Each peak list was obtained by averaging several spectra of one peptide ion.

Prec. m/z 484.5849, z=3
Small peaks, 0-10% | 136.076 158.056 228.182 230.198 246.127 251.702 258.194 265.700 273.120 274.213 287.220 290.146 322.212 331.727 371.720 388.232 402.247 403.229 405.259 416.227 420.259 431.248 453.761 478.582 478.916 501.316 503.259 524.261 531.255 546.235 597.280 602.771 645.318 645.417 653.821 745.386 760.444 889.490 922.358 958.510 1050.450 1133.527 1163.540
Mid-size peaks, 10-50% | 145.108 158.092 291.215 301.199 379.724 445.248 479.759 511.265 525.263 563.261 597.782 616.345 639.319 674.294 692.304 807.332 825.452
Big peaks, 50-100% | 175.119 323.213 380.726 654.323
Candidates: {"(itraq4)-IK(itraq4)DDEC(cam)IDR": "99%"}
Mods: an iTRAQ 4-plex tag on the N-terminus, an iTRAQ 4-plex tag on K2 and carbamidomethylation on C6
Explained intensity: 66%
Backbone bonds with an ion: 8 of 8
Order not shown by the fragments: none
Peak assignments: whole tag at 145.108 | y1-17 at 158.092 | y1 at 175.119 | a1 at 230.198 | b1 at 258.194 | b2(2+) at 265.700 | y2-17 at 273.120 | y2 at 290.146 | b3(2+) at 323.213 | b4-18(2+) at 371.720 | b4(2+) at 380.726 | internal K(itraq4)D at 388.232 | y3 at 403.229 | b5(2+) at 445.248 | prec-18(3+) at 478.582 | prec-18(3+) M+1 at 478.916 | internal K(itraq4)DD at 503.259 | b6(2+) at 525.263 | y4-17 at 546.235 | y4 at 563.261 | y8(2+) at 597.782 | b8(2+) at 639.319 | b3 at 645.417 | y5-18 at 674.294 | y5 at 692.304 | b4 at 760.444 | y6 at 807.332 | b5 at 889.490 | y7 at 922.358

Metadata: The sample was prepared from Plasmodium falciparum. Peptides were fragmented with HCD.